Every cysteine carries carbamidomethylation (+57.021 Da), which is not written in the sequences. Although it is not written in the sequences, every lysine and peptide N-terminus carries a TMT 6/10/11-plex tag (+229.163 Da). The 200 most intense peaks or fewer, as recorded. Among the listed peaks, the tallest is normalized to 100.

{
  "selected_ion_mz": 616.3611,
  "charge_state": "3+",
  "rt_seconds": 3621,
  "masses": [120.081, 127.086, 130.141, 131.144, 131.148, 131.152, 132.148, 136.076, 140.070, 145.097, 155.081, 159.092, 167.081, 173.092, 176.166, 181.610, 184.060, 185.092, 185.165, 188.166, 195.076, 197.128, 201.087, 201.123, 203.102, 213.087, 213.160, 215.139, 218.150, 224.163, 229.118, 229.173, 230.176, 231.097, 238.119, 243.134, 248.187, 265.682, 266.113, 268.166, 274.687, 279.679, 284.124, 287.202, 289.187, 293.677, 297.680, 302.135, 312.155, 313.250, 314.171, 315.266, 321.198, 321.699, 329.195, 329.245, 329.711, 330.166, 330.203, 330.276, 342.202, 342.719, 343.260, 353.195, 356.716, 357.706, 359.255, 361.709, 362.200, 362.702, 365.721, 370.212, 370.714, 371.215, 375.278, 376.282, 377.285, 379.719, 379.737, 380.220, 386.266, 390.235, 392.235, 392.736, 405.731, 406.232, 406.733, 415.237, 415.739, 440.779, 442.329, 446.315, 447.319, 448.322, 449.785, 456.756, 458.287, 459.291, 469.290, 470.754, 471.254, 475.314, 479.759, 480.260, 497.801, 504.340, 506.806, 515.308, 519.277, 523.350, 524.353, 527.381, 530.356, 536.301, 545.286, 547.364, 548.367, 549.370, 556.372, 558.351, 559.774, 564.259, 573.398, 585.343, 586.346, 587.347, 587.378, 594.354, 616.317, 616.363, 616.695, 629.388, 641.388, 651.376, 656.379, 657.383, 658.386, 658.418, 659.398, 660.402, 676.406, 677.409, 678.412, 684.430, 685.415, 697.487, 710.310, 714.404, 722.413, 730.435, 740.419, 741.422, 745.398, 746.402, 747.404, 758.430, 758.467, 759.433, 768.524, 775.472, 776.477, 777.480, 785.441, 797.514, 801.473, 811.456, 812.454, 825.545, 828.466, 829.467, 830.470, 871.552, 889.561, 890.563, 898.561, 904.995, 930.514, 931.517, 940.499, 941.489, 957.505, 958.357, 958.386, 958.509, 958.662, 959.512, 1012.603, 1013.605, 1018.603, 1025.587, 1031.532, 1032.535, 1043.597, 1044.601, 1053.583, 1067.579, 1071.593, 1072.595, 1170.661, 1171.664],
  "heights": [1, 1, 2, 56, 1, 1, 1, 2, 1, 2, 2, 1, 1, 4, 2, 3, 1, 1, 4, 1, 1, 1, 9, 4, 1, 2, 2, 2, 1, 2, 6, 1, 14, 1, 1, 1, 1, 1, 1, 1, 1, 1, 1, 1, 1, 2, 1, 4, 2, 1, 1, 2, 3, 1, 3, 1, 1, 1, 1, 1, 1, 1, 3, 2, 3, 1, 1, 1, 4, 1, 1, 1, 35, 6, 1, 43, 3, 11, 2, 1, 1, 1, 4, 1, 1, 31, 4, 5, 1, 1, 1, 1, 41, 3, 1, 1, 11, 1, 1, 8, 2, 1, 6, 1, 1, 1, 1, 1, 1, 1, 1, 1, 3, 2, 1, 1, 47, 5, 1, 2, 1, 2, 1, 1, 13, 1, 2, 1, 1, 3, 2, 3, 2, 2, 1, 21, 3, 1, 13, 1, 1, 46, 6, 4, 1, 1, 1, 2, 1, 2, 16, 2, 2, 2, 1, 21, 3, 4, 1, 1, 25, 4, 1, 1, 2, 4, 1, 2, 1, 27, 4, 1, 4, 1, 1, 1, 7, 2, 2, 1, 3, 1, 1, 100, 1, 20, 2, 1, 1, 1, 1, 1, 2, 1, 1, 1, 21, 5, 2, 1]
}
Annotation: 376.282 = y1+; 447.319 = y2+; 224.163 = y2++; 594.354 = y3+; 297.680 = y3++; 651.376 = y4+; 722.413 = y5+; 361.709 = y5++; 329.245 = b1+; 442.329 = b2+; 556.372 = b3+; 684.430 = b4+; 797.514 = b5+; 898.561 = b6+; 1012.603 = b8+; 359.255 = y1-NH3+; 530.356 = y3-CH4SO+; 265.682 = y3-CH4SO++; 587.378 = y4-CH4SO+; 658.418 = y5-CH4SO+; 329.711 = y5-CH4SO++; 353.195 = y5-NH3++; 130.141 = tag reporter; 131.144 = tag reporter; 131.148 = tag reporter; 132.148 = tag reporter iso1; 377.285 = y1+ iso1; 448.322 = y2+ iso1; 1013.605 = b8+ iso1
ID: VINQLTGGLAGM[+15.9949]AK
Confidence: 90%
Other contenders: none found
PTMs: oxidation on M12 | Molecular formula: C75[13C]8H145N19[15N]2O23S | Bond coverage: 12 of 13 | Neutral mass: 1846.061 Da | Residues the ladder does not order: none

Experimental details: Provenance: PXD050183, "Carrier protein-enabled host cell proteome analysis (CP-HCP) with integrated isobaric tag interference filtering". The sample was taken from Escherichia coli. Sample details: strain: DH5-alpha; material: cell lysate digest; medium: LB broth. Digest: trypsin. Acquired on Orbitrap Fusion with HCD.